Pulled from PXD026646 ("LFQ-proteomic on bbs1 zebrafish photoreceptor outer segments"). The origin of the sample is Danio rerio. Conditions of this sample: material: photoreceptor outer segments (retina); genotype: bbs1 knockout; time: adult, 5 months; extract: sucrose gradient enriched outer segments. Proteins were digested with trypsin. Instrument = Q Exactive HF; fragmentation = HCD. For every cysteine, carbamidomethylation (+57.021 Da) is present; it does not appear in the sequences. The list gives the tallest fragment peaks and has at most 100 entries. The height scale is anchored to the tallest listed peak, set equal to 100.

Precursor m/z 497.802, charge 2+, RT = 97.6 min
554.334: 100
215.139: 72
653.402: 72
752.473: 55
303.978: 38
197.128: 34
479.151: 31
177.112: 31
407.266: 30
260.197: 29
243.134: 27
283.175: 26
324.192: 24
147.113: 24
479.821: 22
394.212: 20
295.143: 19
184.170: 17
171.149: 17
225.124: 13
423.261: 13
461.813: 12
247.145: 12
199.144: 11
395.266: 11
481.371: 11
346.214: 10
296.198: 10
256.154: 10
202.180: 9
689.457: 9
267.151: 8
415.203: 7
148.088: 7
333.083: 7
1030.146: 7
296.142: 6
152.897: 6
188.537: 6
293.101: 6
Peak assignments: y1 (147.11); y2 (260.20); y3 (407.27); y4 (554.33); y5 (653.40); y6 (752.47); b2 (243.13); b2-18 (225.12); b3-18 (324.19); b4-18 (423.26); a2 (215.14); VV-28 internal (171.15); VV internal (199.14); VF internal (247.15); FF-28 internal (267.15); FF internal (295.14); VVF internal (346.21); VFF internal (394.21)
Peptide matches: {"ELVVFFIK": "high, 99%"}
Formula: C51H79N9O11 | Intensity explained: 63% | Cleavages seen: 6 of 7 | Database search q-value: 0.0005 | Species: Danio rerio | Precursor neutral mass: 993.589 Da | Order not fixed by the main ion series: E1-L2